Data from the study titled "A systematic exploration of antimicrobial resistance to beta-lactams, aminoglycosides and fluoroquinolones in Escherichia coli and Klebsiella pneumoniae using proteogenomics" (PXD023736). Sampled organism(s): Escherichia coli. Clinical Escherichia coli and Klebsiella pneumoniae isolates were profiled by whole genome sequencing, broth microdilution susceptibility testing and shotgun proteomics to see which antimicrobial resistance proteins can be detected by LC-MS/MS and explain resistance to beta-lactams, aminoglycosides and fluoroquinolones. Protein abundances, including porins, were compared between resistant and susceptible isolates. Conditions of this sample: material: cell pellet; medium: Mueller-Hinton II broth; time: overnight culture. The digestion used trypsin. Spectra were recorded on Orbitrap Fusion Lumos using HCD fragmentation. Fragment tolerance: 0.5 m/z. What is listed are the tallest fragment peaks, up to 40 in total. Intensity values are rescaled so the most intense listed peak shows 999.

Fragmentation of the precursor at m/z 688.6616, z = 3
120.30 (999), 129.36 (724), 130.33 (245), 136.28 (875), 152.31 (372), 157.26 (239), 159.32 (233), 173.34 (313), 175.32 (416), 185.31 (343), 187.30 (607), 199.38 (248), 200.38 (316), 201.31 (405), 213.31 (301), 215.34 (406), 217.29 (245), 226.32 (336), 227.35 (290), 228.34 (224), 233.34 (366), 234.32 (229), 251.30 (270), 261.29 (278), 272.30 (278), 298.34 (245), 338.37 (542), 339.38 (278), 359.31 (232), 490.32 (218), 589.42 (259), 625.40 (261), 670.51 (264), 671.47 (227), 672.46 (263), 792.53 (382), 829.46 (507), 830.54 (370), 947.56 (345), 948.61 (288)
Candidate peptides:
#1 ETNYEPQLFLGFATDYR - 90%
Modified residues: none | Calculated monoisotopic mass: 2062.9636 Da | Explained intensity: 28% | Bond coverage: 4 of 16 | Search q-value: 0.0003 | Protein: Phospholipase A1 (pldA, P0A922) | Species: Escherichia coli | Neutral mass: 2062.963 Da | Stretches of unproven order: E1-L10, G11-F12, A13-D15
Peak identities: 120.30: F immonium | 136.28: Y immonium | 157.26: y1-H2O | 175.32: y1 | 338.37: y2 | 490.32: b4-H2O | 625.40: y5 | 829.46: y7